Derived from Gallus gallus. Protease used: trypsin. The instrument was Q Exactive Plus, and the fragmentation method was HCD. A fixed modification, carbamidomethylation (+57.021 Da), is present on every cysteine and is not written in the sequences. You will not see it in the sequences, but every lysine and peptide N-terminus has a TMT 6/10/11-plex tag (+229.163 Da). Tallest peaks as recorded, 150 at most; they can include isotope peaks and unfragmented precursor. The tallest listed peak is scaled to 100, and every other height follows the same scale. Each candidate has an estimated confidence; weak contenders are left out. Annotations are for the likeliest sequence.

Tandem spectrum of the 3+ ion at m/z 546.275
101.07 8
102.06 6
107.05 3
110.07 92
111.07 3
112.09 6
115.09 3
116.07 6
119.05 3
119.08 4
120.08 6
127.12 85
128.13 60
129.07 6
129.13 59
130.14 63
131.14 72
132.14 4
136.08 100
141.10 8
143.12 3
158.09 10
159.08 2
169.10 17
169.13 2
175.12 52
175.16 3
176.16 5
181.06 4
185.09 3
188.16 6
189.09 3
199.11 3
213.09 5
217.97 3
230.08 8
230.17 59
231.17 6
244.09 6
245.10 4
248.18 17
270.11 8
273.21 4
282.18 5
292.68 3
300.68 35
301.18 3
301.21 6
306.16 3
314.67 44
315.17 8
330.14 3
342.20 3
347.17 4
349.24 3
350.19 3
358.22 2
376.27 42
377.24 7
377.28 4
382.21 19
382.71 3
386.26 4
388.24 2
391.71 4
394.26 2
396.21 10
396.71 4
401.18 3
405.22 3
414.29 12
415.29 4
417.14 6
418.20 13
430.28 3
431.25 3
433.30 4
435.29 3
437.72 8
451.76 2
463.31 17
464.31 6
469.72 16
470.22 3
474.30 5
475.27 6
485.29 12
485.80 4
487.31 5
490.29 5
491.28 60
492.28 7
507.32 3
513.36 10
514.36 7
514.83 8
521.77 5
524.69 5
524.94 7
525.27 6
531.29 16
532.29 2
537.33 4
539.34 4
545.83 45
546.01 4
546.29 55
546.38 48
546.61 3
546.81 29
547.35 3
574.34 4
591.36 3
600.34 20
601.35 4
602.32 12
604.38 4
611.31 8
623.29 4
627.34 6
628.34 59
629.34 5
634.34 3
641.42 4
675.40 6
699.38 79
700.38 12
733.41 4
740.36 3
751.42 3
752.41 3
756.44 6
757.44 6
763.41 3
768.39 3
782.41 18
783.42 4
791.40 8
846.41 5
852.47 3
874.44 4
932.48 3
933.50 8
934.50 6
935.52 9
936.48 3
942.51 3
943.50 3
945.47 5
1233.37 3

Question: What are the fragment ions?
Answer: y1 (175.12), y3 (347.17), y4 (418.20), y5 (531.29), y6 (602.32), y7 (699.38), y7^2 (350.19), y8 (846.41), b1 (377.24), b2 (491.28), b3 (628.34), b3^2 (314.67), b4 (791.40), b4^2 (396.21), b5^2 (469.72), y1-NH3 (158.09), y3-NH3 (330.14), y4-NH3 (401.18), y8-CH4SO (782.41), y9-CH4SO (945.47), b3-NH3 (611.31), b3-NH3^2 (306.16), b5-CH4SO (874.44), a1 (349.24), a3 (600.34), a4 (763.41), parent-CH4SO^3 (524.94), int AG-CO (101.07), int AG (129.07), int PA-CO (141.10), int PA (169.10), int AGD (244.09), int M(ox)P (245.10), int PAI (282.18), imm(H) (110.07), imm(R-NH3) (112.09), imm(F) (120.08), imm(Y) (136.08), cleaved tag (230.17), reporter ion (127.12), reporter ion (128.13), reporter ion (129.13), reporter ion (130.14), reporter ion (131.14), imm(H) isotope (111.07), reporter ion isotope (132.14), cleaved tag isotope (231.17), b3^2 isotope (315.17), b4^2 isotope (396.71), b5^2 isotope (470.22), b2 isotope (492.28), parent-CH4SO^3 isotope (525.27), y5 isotope (532.29), a3 isotope (601.35), b3 isotope (629.34), y7 isotope (700.38), y8-CH4SO isotope (783.42)

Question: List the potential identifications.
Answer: FNHYM(ox)PAIAGDR (very high)
Probable second peptide in the scan: AIVQDADTQSK/3 at m/z 545.31, with y1 (376.27), b2 (414.29), y2 (463.31), b3 (513.36), b4 (641.42), b5 (756.44), b7 (942.51)